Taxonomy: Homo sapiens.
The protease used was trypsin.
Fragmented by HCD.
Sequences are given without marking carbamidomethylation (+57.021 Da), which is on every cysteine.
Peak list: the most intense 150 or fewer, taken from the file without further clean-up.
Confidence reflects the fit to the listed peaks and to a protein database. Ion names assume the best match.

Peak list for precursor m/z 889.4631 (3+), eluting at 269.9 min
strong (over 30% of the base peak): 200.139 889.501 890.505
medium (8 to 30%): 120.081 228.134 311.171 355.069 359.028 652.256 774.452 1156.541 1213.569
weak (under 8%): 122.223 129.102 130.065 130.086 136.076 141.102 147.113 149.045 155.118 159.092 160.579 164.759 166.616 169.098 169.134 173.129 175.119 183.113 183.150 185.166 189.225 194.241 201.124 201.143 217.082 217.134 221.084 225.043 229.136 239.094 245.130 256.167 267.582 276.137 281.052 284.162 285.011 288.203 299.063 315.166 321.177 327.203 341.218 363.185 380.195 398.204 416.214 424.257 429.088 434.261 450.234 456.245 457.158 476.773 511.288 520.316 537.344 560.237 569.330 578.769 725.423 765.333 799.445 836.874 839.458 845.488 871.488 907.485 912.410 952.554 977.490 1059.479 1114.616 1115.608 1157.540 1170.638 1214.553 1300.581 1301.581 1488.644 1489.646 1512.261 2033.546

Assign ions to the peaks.
- immonium F, 120.081
- y1-18, 129.102
- y1-17, 130.086
- y1, 147.113
- IS-28 internal, 173.129
- IS-18 internal, 183.113
- a2, 200.139
- IS internal, 201.124
- a2 13C, 201.143
- TD internal, 217.082
- PF-28 internal, 217.134
- b2, 228.134
- b2 13C, 229.136
- PF internal, 245.130
- PVN internal, 311.171
- b3, 315.166
- VNL internal, 327.203
- NLL internal, 341.218
- y3, 363.185
- b4-18, 398.204
- b4, 416.214
- LPVN internal, 424.257
- b5-18, 511.288
- y9(2+), 578.769
- y5, 652.256
- b7, 725.423
- y6, 765.333
- b8, 839.458
- y7, 912.410
- b9, 952.554
- y8, 1059.479
- y9, 1156.541
- y9 13C, 1157.540
- y10, 1213.569
- y11, 1300.581
- y11 13C, 1301.581
- y13, 1488.644
- y13 13C, 1489.646

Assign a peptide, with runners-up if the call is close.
{"NISTLPVNLLLSTSGPFFICETDK": "99%"}

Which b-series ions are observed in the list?
b2, b3, b4, b7, b8 and b9.